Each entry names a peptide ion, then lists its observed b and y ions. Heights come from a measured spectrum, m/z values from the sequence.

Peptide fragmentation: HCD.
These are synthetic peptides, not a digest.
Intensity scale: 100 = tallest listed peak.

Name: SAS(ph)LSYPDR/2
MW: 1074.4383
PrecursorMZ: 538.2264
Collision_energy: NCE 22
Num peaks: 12
159.076 26 b2
175.119 7 y1
290.146 4 y2
326.075 12 b3
387.199 67 y3
459.192 6 y7²⁺
494.710 4 y8²⁺
526.191 9 b5
550.262 54 y4
637.294 100 y5
750.378 20 y6
917.376 30 y7

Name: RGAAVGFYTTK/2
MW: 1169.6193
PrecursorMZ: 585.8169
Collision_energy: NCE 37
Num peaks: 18
147.113 59 y1
228.140 1 b5²⁺
248.160 64 y2
256.651 4 b6²⁺
285.167 2 b3
330.185 5 b7²⁺
349.208 29 y3
356.204 9 b4
455.272 14 b5
462.240 6 b9²⁺
512.294 70 b6
659.362 100 b7
716.361 3 y6
815.430 1 y7
822.426 34 b8
923.473 14 b9
1014.525 1 y10
1024.521 5 b10

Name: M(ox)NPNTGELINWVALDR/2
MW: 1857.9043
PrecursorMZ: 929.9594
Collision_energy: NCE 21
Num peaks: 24
175.119 5 y1
262.086 20 b2
290.146 11 y2
359.138 2 b3
403.230 9 y3
473.181 6 b4
474.267 29 y4
573.336 13 y5
574.229 12 b5
631.250 2 b6
759.415 9 y6
760.293 8 b7
799.420 100 y14²⁺
873.458 30 y7
1099.626 12 y9
1100.504 3 b10
1228.668 5 y10
1285.690 17 y11
1385.652 9 b12
1456.689 3 b13
1500.781 2 y13
1569.773 3 b14
1597.833 11 y14
1684.800 2 b15

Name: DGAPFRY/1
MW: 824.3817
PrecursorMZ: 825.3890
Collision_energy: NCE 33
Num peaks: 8
173.056 2 b2
244.093 2 b3
338.182 2 y2
341.146 3 b4
582.303 5 y4
644.315 6 b6
653.341 2 y5
710.362 100 y6

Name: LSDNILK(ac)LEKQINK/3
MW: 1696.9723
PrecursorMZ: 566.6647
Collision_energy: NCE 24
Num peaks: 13
201.123 9 b2
261.156 2 y2
430.193 2 b4
436.764 1 y7²⁺
521.816 3 y8²⁺
543.277 1 b5
578.358 17 y9²⁺
634.900 6 y10²⁺
691.922 11 y11²⁺
749.435 70 y12²⁺
792.951 100 y13²⁺
872.520 2 y7
1042.625 1 y8

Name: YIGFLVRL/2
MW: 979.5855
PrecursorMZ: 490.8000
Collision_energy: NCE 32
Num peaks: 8
277.155 6 b2
288.203 1 y2
334.176 3 b3
387.271 4 y3
500.355 7 y4
647.424 6 y5
704.445 100 y6
817.529 10 y7

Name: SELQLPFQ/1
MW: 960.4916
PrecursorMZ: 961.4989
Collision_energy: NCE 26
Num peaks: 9
147.076 8 y1
217.082 8 b2
294.145 7 y2
330.166 14 b3
391.198 100 y3
458.225 30 b4
504.282 27 y4
571.309 27 b5
745.424 3 y6

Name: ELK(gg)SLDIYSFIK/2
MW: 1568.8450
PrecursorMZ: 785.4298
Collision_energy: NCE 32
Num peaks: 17
147.113 13 y1
260.197 12 y2
407.265 12 y3
485.272 35 b3
494.297 25 y4
572.304 3 b4
657.361 28 y5
664.366 26 y10²⁺
720.909 4 y11²⁺
770.445 21 y6
800.415 1 b6
885.472 40 y7
913.499 2 b7
998.556 32 y8
1085.588 100 y9
1163.594 1 b9
1327.726 12 y10

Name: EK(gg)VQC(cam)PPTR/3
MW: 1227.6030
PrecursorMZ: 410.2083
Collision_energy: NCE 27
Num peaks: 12
175.119 6 y1
235.640 23 y4²⁺
276.167 3 y2
300.161 3 b4²⁺
315.655 2 y5²⁺
372.188 5 b2
373.219 36 y3
470.272 100 y4
599.315 7 b4
630.303 13 y5
758.361 2 y6
759.345 3 b5

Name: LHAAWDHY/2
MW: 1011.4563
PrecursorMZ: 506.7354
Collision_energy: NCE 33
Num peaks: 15
182.081 10 y1
251.150 100 b2
319.140 53 y2
322.187 24 b3
393.224 10 b4
416.198 3 b7²⁺
434.167 19 y3
450.193 64 y7²⁺
579.304 2 b5
620.246 13 y4
691.283 26 y5
694.331 13 b6
762.321 72 y6
831.390 2 b7
899.379 4 y7

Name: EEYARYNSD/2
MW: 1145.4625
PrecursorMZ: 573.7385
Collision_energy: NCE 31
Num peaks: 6
134.045 31 y1
221.077 70 y2
259.092 36 b2
654.284 46 y5
725.321 62 y6
888.385 100 y7

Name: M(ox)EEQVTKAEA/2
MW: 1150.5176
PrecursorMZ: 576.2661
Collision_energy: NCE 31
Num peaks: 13
219.098 16 y2
277.085 93 b2
406.128 85 b3
418.230 60 y4
467.221 28 b8²⁺
519.277 100 y5
534.186 56 b4
618.346 44 y6
633.255 42 b5
734.303 22 b6
746.404 44 y7
875.447 44 y8
933.435 16 b8

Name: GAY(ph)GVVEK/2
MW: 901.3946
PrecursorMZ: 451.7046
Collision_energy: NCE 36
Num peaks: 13
129.066 51 b2
147.113 100 y1
276.155 83 y2
372.096 44 b3
375.224 73 y3
423.194 19 y7²⁺
429.117 70 b4
474.292 8 y4
528.185 26 b5
531.314 67 y5
627.254 2 b6
774.343 78 y6
845.380 3 y7

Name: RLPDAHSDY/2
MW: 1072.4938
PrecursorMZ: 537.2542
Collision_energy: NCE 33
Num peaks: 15
182.081 19 y1
270.192 8 b2
297.108 8 y2
345.688 75 b6²⁺
384.140 4 y3
389.204 47 b7²⁺
446.717 100 b8²⁺
482.272 59 b4
521.199 6 y4
553.309 55 b5
592.236 6 y5
690.368 16 b6
777.400 1 b7
804.316 2 y7
892.427 2 b8